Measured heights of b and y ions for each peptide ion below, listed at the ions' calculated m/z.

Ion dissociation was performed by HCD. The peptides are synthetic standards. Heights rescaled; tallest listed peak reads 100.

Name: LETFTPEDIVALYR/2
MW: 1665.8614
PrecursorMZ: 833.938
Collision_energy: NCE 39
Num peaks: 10
175.119 82 y(1)
243.134 50 b(2)
338.182 17 y(2)
344.182 20 b(3)
621.372 16 y(5)
734.456 54 y(6)
849.483 15 y(7)
978.525 39 y(8)
1075.578 100 y(9)
1176.626 12 y(10)

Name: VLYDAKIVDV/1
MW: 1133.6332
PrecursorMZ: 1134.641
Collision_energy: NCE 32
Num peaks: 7
213.160 55 b(2)
491.250 31 b(4)
562.287 47 b(5)
690.382 31 b(6)
803.466 100 b(7)
902.535 30 b(8)
1017.562 14 b(9)

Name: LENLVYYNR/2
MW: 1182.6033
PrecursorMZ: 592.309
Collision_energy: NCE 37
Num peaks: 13
175.119 24 y(1)
243.134 59 b(2)
289.162 9 y(2)
308.148 1 y(4)^2
357.177 56 b(3)
452.225 24 y(3)
470.261 5 b(4)
569.329 1 b(5)
615.289 100 y(4)
714.357 83 y(5)
827.441 23 y(6)
941.484 54 y(7)
1070.526 11 y(8)

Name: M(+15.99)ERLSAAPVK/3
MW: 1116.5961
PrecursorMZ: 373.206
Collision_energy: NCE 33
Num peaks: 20
147.113 100 y(1)
172.121 25 y(3)^2
207.639 3 y(4)^2
217.097 3 b(3)^2
246.181 27 y(2)
273.639 1 b(4)^2
277.085 1 b(2)
317.155 3 b(5)^2
343.234 93 y(3)
352.673 4 b(6)^2
414.271 28 y(4)
421.266 5 y(8)^2
433.186 12 b(3)
485.308 13 y(5)
485.788 9 y(9)^2
572.340 9 y(6)
633.302 11 b(5)
685.424 3 y(7)
704.340 23 b(6)
775.377 19 b(7)